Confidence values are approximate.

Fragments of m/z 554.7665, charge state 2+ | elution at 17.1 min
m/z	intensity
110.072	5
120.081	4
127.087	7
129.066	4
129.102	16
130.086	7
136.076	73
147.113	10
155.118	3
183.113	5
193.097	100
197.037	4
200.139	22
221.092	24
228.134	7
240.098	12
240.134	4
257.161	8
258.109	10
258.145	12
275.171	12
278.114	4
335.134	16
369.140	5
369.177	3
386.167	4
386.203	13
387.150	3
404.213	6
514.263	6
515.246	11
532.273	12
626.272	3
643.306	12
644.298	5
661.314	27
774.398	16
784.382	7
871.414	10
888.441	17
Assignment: GYNIEQEQK (confidence 0.99)
Chemical formula: C47H73N13O18
Monoisotopic mass: 1107.5197 Da
Precursor mass error: -1.1 ppm
Share of listed intensity explained: 90%
Bond coverage: 7 of 8
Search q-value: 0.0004
Termini: one end was not made by the enzyme
Stretches of unproven order: G1-Y2
Assigned peaks: 129.102 y1-H2O, 130.086 y1-NH3, 136.076 immonium Y, 147.113 y1, 193.097 a2, 200.139 int. NI-CO, 221.092 b2, 228.134 int. NI, 240.098 int. EQ-H2O, 257.161 y2-H2O, 258.109 int. EQ, 258.145 y2-NH3, 275.171 y2, 278.114 int. YN, 335.134 b3, 369.140 int. EQE-H2O, 386.167 int. QEQ, 386.203 y3-H2O, 387.150 int. EQE, 404.213 y3, 514.263 y4-H2O, 515.246 y4-NH3, 532.273 y4, 643.306 y5-H2O, 661.314 y5, 774.398 y6, 871.414 y7-NH3, 888.441 y7

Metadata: organism=Homo sapiens. Recorded for this sample: material: sputum. The peptides come from proteins digested with trypsin. Instrument | Q Exactive HF.